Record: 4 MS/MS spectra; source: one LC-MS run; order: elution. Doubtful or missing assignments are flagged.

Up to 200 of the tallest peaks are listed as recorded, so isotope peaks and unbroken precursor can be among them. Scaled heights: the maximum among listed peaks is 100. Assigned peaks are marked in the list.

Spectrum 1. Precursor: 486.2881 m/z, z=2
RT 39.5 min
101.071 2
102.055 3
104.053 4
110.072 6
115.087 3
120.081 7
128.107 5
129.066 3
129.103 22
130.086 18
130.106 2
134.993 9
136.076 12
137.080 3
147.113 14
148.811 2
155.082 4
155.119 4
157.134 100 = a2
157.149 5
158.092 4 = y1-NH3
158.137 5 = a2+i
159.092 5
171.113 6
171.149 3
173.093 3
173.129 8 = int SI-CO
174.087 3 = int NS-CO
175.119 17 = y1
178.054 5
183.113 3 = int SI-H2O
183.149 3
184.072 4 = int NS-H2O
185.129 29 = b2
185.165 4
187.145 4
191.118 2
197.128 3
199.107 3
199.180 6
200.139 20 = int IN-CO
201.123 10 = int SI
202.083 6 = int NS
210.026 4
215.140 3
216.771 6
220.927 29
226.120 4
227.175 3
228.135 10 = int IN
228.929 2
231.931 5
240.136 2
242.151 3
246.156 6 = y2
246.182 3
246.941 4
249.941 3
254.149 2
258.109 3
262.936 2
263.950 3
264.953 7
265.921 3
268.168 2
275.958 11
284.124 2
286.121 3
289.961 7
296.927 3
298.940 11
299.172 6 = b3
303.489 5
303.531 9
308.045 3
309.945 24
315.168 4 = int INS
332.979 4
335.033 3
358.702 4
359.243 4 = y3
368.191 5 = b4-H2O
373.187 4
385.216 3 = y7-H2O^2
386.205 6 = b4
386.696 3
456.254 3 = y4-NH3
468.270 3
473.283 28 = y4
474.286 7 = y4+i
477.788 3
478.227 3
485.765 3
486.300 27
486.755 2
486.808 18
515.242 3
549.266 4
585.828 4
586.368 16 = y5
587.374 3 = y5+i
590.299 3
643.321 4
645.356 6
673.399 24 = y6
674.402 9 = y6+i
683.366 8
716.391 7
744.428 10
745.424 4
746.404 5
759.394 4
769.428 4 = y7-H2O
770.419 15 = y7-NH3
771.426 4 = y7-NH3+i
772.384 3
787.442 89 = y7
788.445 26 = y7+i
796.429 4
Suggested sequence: AINSINIAR
Reliability: near certain
Formula: C41H74N14O13; Mass error: +5.8 ppm; Bonds covered: 7 of 8; Protein: Threonine synthase (thrC, A0ABT6TRQ8); Location: 218-226; Neutral mass: 970.562 Da

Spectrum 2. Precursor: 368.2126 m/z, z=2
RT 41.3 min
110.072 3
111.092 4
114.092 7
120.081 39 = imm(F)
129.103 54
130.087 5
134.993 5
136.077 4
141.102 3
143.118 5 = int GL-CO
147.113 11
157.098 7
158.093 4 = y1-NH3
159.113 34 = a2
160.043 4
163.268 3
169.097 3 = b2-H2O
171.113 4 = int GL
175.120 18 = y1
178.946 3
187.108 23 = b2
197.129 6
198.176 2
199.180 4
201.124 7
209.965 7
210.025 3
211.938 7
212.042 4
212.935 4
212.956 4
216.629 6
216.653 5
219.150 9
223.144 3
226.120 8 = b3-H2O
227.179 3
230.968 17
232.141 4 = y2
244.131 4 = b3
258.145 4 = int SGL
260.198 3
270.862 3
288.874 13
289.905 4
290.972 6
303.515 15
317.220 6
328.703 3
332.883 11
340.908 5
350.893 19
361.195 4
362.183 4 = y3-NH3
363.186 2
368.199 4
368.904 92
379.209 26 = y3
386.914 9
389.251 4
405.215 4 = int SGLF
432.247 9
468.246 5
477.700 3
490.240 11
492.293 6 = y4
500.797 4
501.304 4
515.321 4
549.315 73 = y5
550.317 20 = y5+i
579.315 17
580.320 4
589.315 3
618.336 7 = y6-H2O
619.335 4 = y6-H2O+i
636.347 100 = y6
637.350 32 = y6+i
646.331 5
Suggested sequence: VSGLFGR
Reliability: near certain
Formula: C33H54N10O9; Mass error: +4.2 ppm; Bonds covered: 6 of 6; Neutral mass: 734.411 Da

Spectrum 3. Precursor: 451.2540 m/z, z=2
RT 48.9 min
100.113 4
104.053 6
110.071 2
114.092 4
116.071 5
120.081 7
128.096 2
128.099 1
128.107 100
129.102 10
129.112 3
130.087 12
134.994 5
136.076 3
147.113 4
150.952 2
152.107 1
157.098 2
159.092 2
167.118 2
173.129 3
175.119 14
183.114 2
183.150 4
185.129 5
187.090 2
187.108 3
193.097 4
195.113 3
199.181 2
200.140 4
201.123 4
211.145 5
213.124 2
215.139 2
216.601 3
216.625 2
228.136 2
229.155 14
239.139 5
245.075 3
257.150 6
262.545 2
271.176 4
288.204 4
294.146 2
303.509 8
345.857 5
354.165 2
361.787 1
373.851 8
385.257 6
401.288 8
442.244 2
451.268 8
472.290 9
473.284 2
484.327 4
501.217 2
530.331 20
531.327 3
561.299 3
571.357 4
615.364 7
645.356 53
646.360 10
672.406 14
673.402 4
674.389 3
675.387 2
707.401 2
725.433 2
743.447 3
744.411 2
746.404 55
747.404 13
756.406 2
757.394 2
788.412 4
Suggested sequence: no reliable match
Neutral mass: 900.493 Da

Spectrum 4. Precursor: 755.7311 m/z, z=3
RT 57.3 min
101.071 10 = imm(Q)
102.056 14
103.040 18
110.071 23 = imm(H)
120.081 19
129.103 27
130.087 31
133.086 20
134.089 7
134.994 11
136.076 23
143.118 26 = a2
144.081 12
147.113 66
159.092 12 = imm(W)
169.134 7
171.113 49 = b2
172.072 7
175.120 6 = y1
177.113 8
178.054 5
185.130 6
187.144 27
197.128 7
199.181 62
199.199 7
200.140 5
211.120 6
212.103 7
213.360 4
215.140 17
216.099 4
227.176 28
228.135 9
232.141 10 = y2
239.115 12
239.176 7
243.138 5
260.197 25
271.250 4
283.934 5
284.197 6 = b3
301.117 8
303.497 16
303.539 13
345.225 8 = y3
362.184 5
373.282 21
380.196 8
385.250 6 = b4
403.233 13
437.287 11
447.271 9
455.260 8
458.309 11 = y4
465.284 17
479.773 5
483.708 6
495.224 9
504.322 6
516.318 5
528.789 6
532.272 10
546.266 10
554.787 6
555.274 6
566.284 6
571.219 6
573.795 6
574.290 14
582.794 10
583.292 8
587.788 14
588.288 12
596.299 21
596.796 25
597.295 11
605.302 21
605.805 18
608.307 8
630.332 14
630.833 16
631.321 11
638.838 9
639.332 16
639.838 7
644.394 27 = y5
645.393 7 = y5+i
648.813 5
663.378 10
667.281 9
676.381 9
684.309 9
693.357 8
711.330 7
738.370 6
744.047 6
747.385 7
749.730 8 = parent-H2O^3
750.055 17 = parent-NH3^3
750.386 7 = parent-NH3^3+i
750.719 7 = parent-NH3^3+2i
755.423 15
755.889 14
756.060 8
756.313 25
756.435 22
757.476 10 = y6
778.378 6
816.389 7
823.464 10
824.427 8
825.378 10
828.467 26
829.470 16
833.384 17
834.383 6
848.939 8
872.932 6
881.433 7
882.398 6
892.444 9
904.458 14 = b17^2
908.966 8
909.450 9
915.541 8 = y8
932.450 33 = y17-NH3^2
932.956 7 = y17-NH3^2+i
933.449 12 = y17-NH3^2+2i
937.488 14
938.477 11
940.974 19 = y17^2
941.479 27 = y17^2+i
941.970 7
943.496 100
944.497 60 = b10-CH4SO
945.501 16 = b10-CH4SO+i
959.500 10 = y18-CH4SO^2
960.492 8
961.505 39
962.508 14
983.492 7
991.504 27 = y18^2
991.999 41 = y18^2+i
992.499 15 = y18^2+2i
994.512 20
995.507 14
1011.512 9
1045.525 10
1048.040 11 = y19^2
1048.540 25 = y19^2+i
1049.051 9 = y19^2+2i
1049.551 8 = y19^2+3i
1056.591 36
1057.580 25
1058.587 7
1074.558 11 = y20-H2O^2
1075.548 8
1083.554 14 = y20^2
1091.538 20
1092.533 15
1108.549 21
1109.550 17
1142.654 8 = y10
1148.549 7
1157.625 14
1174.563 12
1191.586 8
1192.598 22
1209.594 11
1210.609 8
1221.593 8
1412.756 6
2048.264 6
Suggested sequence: VALTGQM(+15.99)HGPDLNGTIWLLGR
Reliability: near certain
Formula: C100H161N29O29S; Mass error: -0.9 ppm; Bonds covered: 12 of 20; Neutral mass: 2264.171 Da

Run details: The sample derives from Cohnella sp. Peptides were generated by digestion with trypsin. Acquired on Q Exactive HF with HCD.